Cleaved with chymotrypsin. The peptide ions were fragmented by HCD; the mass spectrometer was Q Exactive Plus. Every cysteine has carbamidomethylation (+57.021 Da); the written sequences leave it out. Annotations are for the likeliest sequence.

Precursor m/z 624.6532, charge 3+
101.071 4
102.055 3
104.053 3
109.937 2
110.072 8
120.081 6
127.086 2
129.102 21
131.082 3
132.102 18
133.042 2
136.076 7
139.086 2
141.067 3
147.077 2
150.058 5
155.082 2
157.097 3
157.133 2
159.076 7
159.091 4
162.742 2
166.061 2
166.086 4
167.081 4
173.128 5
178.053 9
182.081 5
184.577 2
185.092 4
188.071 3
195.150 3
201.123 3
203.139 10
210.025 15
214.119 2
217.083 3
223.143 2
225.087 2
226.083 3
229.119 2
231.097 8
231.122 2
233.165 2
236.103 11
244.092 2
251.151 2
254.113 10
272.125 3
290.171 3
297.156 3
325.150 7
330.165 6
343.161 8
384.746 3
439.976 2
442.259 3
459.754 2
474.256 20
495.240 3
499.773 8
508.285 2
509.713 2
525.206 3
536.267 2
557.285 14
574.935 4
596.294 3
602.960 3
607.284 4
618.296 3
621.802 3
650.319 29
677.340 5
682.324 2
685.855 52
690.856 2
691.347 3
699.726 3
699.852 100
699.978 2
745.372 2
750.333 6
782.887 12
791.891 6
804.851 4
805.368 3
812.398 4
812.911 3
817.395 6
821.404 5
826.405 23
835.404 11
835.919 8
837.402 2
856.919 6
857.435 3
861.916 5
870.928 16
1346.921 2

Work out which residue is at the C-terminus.
Leucine or isoleucine, i.e. L/I.

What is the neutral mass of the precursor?
1870.938 Da, which is the difference m/z − 1.00728 multiplied by 3.

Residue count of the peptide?
17 residues long.

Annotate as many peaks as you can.
102.055	imm. E
129.102	int. GV-CO
131.082	int. SA-CO
132.102	y1
141.067	int. SA-H2O
157.097	int. GV
159.076	int. SA
167.081	int. PS-H2O
185.092	int. PS
201.123	int. LD-CO
203.139	y2
229.119	int. LD
254.113	int. PSS-H2O
272.125	int. PSS
290.171	y3
343.161	int. PSSA
384.746	b6 2+
442.259	b7 2+
474.256	y5
499.773	b8 2+
557.285	b9 2+
621.802	b10 2+
650.319	b11 2+
699.852	b12 2+
782.887	b14-H2O 2+
791.891	b14 2+
826.405	b15-H2O 2+
835.404	b15 2+
861.916	b16-H2O 2+
870.928	b16 2+

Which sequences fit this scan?
KRVRLDDDDEGVPSSAL (99%)